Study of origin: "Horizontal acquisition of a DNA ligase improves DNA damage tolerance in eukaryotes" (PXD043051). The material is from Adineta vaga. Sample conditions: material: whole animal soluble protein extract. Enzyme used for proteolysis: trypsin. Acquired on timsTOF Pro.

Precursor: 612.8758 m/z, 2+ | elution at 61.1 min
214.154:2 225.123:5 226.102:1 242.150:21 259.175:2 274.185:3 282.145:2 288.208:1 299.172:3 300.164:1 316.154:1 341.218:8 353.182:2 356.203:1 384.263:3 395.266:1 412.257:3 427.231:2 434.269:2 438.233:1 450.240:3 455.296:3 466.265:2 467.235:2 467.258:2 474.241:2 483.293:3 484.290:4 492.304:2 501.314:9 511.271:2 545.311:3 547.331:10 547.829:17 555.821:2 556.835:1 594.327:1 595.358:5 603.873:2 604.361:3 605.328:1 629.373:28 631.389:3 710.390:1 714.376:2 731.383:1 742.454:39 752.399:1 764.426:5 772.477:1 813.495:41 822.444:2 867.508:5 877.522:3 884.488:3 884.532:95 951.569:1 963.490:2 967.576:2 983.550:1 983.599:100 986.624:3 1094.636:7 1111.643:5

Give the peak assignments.
y2 at 274.185, y4 at 501.314, y5 at 629.373, y6 at 742.454, y7 at 813.495, y8 at 884.532, y9 at 983.599, y9++ at 492.304, b2 at 242.150, b3 at 341.218, b4 at 412.257, b5 at 483.293, b9 at 951.569, y4-NH3 at 484.290, y8-NH3 at 867.508, y10-NH3 at 1094.636, b2-NH3 at 225.123, b5-NH3 at 466.265, a2 at 214.154, a4 at 384.263, a5 at 455.296, precursor-H2O++ at 603.873, precursor-NH3++ at 604.361, internal-QVA at 299.172, internal-ALQN at 427.231

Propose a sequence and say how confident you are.
IQVAALQNLVR
Match probability: 99%

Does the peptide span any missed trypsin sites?
No.

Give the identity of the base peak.
The peak at m/z 983.599 is assigned to y9, which represents the last 9 residues (VAALQNLVR), charge 1+.

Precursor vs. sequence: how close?
The m/z calculates to 612.8748, so the error is +1.7 ppm.

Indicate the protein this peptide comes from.
Importin N-terminal domain-containing protein (EDS130_LOCUS27119, A0A814YVL5, Adineta ricciae), residues 234 to 244 (not unique: other genes encoding it, 3).